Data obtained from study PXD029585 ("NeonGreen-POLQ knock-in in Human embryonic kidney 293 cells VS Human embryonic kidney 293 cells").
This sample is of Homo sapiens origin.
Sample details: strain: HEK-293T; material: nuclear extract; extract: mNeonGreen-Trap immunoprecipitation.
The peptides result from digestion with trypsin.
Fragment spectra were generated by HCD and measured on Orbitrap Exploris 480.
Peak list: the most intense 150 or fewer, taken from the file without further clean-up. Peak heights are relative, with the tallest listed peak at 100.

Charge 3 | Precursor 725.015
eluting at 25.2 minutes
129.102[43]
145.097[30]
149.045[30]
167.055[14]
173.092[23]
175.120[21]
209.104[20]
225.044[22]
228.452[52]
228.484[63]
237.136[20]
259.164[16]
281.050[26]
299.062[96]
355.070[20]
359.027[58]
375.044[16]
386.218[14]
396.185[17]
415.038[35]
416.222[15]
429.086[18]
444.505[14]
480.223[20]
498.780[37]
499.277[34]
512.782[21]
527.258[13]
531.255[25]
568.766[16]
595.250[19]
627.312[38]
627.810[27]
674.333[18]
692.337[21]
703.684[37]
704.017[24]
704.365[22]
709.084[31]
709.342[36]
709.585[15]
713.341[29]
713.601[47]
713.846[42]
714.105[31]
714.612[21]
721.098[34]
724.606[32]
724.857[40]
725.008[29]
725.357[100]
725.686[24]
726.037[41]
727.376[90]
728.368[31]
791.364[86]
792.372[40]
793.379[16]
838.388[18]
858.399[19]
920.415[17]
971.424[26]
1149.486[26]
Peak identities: 175.120 -> y1+ +R, 480.223 -> y4+ +M(ox)SA, 595.250 -> y5+ +D, 791.364 -> y7+ +PV, 396.185 -> y7++, 920.415 -> y8+ +E, 1149.486 -> y10+ +ND, 173.092 -> b2+ +TA, 386.218 -> b4+ +GR, 512.782 -> b10++, 627.312 -> b12++ +ND, 416.222 -> y4-CH4SO+, 531.255 -> y5-CH4SO+, 727.376 -> y7-CH4SO+, 145.097 -> a2+, 703.684 -> p-CH4SO+++, 627.810 -> b12++ M+1, 704.017 -> p-CH4SO+++ M+1, 792.372 -> y7+ M+1, 793.379 -> y7+ M+2
Match: TAGRPGKENINDEPVDM(ox)SAR 90%
Chemical formula: C87H145N29O34S
Theoretical neutral mass: 2172.0229 Da
Bond coverage: 8 of 19
Taxon: Homo sapiens
Neutral mass: 2172.023 Da
Residues the ladder does not order: T1-A2, G3-R4, P5-I10, N11-D12, P14-V15, M17-A19